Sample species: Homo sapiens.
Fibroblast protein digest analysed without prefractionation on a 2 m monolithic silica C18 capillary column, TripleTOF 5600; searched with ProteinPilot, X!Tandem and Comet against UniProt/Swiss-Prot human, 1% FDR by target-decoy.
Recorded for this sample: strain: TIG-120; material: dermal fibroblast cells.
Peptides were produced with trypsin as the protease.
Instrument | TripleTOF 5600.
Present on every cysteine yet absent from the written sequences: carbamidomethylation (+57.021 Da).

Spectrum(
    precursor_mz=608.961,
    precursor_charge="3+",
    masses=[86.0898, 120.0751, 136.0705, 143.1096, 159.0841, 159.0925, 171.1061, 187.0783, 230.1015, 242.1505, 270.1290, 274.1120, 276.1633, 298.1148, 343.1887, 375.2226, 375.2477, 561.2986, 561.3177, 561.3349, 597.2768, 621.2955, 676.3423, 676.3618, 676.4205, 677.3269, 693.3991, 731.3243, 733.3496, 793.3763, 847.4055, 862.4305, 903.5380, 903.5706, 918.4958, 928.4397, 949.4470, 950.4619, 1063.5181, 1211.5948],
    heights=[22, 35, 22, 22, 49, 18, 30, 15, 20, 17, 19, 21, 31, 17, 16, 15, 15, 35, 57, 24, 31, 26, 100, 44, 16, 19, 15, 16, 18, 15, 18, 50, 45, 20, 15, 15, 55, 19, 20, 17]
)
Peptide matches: {"AVATQGSFNSWDWVTR": "99%"}
PTMs: none; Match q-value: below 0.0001; Protein: Contactin-associated protein 1 (CNTNAP1, P78357); Taxon: Homo sapiens; Observed mass: 1823.861 Da
Labelled peaks: 676.3423 y5 | 561.3177 y4 | 949.4470 y7 | 862.4305 y6 | 597.2768 b7-H2O | 276.1633 y2 | 171.1061 b2 | 1063.5181 y8 | 950.4619 y7+i | 733.3496 y12-NH3^2 | 159.0925 W immonium | 242.1505 b3 | 343.1887 b4 | 375.2226 y3